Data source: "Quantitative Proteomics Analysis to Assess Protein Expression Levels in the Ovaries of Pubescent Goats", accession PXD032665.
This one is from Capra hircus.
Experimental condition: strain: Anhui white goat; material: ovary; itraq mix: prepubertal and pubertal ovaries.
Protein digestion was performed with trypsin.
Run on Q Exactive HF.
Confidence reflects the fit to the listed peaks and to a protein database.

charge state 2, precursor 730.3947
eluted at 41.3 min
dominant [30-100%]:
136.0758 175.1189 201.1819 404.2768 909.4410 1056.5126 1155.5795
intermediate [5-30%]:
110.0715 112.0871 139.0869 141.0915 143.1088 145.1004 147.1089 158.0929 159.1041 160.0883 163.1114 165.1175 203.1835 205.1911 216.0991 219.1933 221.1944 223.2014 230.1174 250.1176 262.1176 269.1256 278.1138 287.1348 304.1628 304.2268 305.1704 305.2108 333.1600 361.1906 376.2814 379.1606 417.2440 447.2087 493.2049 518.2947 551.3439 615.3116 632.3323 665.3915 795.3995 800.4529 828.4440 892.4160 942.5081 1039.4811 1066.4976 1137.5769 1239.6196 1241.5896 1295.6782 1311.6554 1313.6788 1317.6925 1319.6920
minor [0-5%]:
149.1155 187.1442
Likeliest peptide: (+304.21)-VFNYNTLER [0.99]
Elemental formula: C59[13C]7H102N17[15N]O19
Precursor mass error: -1.7 ppm
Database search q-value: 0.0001
Order not shown by the fragments: none
Assigned peaks: 112.0871 imm R-NH3 | 136.0758 imm Y | 158.0929 y(1)-NH3 | 175.1189 y(1) | 216.0991 int(NT) | 250.1176 int(NY-CO) | 262.1176 int(FN) | 278.1138 int(NY) | 287.1348 y(2)-NH3 | 304.1628 y(2) | 305.2108 cleaved tag | 376.2814 a(1) | 379.1606 int(YNT) | 404.2768 b(1) | 417.2440 y(3) | 493.2049 int(NYNT) | 518.2947 y(4) | 551.3439 b(2) | 615.3116 y(5)-NH3 | 632.3323 y(5) | 665.3915 b(3) | 795.3995 y(6) | 828.4440 b(4) | 892.4160 y(7)-NH3 | 909.4410 y(7) | 942.5081 b(5) | 1039.4811 y(8)-NH3 | 1056.5126 y(8)